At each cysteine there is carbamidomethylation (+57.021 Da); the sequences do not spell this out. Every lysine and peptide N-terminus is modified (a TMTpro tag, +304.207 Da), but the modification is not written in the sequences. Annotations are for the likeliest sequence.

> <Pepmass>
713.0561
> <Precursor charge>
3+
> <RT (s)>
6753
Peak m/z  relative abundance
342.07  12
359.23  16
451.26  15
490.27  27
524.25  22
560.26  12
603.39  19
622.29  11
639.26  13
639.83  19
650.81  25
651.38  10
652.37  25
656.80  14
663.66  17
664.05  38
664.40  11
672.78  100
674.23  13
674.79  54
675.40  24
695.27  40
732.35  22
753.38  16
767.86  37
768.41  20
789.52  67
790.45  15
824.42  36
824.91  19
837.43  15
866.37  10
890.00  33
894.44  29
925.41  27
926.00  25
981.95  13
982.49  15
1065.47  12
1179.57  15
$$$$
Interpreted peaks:
359.23 y3 +ALR
490.27 y4 +M
603.39 y5 +L
837.43 y7 +YA
894.44 y8 +G
674.79 y12++
789.52 b4
622.29 b8++
650.81 b9++ +G
732.35 b10++ +Y
767.86 b11++ +A
824.42 b12++ +L
890.00 b13++ +M
925.41 b14++ +A
982.49 b15++ +L
790.45 b4 isotope
Match: LEEIPEDLGYALMALR (fairly high)
Precursor error: +0.2 ppm | Share of listed intensity explained: 47% | Bonds covered: 9 of 15 | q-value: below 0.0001 | Protein: ATP-dependent helicase DinG (KY5_5930, A0A291QHB8) | Precursor neutral mass: 2136.146 Da | Order not fixed by the main ion series: L1-I4, P5-L8

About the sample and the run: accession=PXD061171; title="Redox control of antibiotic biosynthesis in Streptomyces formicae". Sample from Streptomyces formicae. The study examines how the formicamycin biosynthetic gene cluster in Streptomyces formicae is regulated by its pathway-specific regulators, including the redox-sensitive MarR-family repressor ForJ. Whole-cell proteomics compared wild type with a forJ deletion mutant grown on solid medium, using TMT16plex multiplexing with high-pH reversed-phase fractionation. Experimental condition: material: whole-cell biomass; medium: SFM agar; time: 5 days growth. The peptides come from proteins digested with trypsin. Which instrument and fragmentation? Orbitrap Eclipse and CID. Fragment tolerance: 0.5 m/z.